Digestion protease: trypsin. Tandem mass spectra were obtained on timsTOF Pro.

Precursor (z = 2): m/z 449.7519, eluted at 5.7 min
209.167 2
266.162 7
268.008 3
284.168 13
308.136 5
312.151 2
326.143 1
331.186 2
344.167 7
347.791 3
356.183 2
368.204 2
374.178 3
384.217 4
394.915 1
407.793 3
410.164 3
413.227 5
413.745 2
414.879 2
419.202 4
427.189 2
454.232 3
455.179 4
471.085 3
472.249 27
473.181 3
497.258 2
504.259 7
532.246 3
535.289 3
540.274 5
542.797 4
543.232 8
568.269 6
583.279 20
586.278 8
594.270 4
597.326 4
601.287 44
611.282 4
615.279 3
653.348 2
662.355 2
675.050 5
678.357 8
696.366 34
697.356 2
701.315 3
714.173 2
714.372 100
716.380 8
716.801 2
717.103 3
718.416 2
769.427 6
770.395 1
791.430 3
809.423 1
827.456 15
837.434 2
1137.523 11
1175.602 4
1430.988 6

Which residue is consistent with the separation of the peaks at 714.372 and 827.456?
Here the gap is 113.084, a match for leucine or isoleucine (L/I) with its residue mass of 113.084.

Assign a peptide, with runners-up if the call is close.
ALLESTHK
Assignment confidence: firm
Lower-ranked matches: none close

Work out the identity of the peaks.
ion	m/z
y2+	284.168
STH internal	326.143
y4-H2O+	454.232
y4+	472.249
y5-H2O+	583.279
b6-H2O+	597.326
y5+	601.287
y6-H2O+	696.366
y6-NH3+	697.356
y6+	714.372
y7+	827.456

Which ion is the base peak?
The annotation at m/z 714.372 is y6+, which stands for the last 6 residues (LESTHK), charge 1+.

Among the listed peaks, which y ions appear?
y2, y4, y5, y6 and y7.

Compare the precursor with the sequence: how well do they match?
-3.0 ppm, based on a calculated m/z of 449.7533.

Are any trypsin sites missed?
The peptide contains none.